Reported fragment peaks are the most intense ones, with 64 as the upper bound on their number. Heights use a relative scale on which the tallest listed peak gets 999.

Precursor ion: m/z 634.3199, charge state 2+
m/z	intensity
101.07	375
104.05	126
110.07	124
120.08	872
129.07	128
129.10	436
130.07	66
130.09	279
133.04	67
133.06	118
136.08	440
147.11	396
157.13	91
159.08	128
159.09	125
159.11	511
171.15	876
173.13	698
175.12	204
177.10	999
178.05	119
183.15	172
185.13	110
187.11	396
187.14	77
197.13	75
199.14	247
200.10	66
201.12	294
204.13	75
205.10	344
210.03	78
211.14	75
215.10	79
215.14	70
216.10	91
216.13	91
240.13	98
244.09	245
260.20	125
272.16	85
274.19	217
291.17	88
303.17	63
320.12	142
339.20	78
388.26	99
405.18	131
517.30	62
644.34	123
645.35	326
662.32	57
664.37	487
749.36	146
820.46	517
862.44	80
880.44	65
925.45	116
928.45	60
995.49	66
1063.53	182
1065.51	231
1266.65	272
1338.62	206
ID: GFDQGVFEQIK
Confidence: very strong, 99%
Modified residues: none
Intensity explained: 38%
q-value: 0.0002
Stretches of unproven order: G1-F2, G5-V6
Matched peaks:
y1	147.11
y2	260.20
y3	388.26
y4	517.30
y5	664.37
y7	820.46
b2	205.10
b3	320.12
y1-H2O	129.10
y1-NH3	130.09
a2	177.10
internal-FEQ	405.18
immonium Q	101.07
immonium F	120.08

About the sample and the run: Digestion enzyme: trypsin. Acquisition instrument: Orbitrap Fusion. Where isotope peaks gave a fragment's charge, it was converted to its singly charged m/z.